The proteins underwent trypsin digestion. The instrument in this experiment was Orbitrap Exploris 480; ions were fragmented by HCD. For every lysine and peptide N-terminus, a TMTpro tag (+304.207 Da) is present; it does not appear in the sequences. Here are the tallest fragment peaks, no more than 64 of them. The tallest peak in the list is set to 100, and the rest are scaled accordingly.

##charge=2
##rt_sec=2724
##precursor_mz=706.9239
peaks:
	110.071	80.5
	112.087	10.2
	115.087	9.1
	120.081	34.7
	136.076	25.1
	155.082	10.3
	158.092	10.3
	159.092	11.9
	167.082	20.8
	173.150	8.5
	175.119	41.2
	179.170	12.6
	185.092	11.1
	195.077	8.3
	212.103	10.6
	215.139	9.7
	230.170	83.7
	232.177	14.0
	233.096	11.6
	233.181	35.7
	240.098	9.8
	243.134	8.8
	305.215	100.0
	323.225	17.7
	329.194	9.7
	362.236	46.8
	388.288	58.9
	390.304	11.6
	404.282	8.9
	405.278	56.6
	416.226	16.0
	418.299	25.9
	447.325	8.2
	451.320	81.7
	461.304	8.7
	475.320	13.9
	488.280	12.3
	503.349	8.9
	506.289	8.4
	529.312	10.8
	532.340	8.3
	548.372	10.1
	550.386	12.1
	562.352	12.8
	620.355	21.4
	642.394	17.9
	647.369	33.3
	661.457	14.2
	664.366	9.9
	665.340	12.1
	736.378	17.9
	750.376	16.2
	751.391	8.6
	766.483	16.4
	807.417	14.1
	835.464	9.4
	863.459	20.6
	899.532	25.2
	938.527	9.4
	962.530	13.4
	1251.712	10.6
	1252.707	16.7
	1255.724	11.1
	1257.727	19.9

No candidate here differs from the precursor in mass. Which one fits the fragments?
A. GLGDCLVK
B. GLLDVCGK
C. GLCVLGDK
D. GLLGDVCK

Answer A: GLGDCLVK. Matched b and y fragment ions: 11 for A, 5 for B, 5 for C and 5 for D.

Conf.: confident
Fragment annotation: 451.320 y1, 550.386 y2, 766.483 y4, 938.527 y6, 362.236 b1, 475.320 b2, 532.340 b3, 647.369 b4, 750.376 b5, 863.459 b6, 962.530 b7, 447.325 a2, 835.464 a6, 305.215 intact tag